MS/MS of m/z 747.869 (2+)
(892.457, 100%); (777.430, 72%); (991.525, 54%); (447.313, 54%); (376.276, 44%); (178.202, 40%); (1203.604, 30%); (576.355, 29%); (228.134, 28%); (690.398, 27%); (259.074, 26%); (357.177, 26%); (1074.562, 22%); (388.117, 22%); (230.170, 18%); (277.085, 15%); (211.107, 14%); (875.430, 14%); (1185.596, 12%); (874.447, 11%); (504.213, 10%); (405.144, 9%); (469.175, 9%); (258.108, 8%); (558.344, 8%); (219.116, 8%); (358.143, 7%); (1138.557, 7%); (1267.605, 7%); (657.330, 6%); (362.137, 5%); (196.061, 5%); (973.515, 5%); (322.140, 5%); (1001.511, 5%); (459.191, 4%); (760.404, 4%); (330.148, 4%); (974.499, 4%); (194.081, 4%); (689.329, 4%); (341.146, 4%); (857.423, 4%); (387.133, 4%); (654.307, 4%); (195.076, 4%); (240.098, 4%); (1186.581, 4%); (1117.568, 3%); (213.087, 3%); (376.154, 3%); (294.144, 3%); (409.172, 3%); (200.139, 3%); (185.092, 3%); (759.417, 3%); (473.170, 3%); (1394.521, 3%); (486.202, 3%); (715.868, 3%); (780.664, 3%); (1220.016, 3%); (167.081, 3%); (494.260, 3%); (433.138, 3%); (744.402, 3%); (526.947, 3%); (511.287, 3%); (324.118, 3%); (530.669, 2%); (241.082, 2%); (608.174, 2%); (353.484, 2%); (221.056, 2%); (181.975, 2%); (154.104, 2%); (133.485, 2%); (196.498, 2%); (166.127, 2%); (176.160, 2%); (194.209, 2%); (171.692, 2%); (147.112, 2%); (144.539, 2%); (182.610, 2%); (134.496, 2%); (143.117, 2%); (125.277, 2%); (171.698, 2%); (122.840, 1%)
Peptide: VQEM[+15.9949]VDSNEAK[+229.1629]
Conf.: 0.99
Mods: oxidation on M4 and a TMT 6/10/11-plex tag on K11
Elemental formula: C58[13C]4H104N15[15N]O24S
Bond coverage: 9 of 10
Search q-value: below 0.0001
Source protein: GTPase-activating protein and VPS9 domain-containing protein 1 (Gapvd1, Q6PAR5)
Residues: 247-257
Measured neutral mass: 1493.723 Da
Order not shown by the fragments: V1-Q2
Fragment ions: a2 = 200.139 | b2-NH3 = 211.107 | b2 = 228.134 | whole tag = 230.170 | internal-QE-H2O = 240.098 | internal-QE = 258.108 | internal-EM[+15.9949]-H2O = 259.074 | internal-EM[+15.9949] = 277.085 | b3 = 357.177 | internal-EM[+15.9949]V-H2O = 358.143 | internal-M[+15.9949]VD = 362.137 | internal-EM[+15.9949]V = 376.154 | y1 = 376.276 | internal-QEM[+15.9949]-H2O = 387.133 | internal-QEM[+15.9949] = 405.144 | y2 = 447.313 | b4-H2O = 486.202 | b4 = 504.213 | y3-H2O = 558.344 | y3 = 576.355 | b6-CH4SO = 654.307 | y10-H2O++ = 689.329 | y4 = 690.398 | precursor-CH4SO++ = 715.868 | y5-H2O = 759.417 | y5-NH3 = 760.404 | y5 = 777.430 | y6-H2O = 874.447 | y6-NH3 = 875.430 | y6 = 892.457 | y7-H2O = 973.515 | y7-NH3 = 974.499 | y7 = 991.525 | y8-CH4SO = 1074.562 | y8 = 1138.557 | y9-CH4SO = 1203.604 | y9 = 1267.605

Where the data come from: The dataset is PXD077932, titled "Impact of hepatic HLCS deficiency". The biological material was derived from Mus musculus. Experimental condition: run type: fraction series; material: liver; genotype: Hlcs floxed; time: 24 h fasted; tmt mix: eGFP-injected control and iCre-injected Hlcs liver knockout; fraction: 24. Enzyme: trypsin. For these measurements the instrument was Orbitrap Fusion Lumos and fragmentation was done by HCD.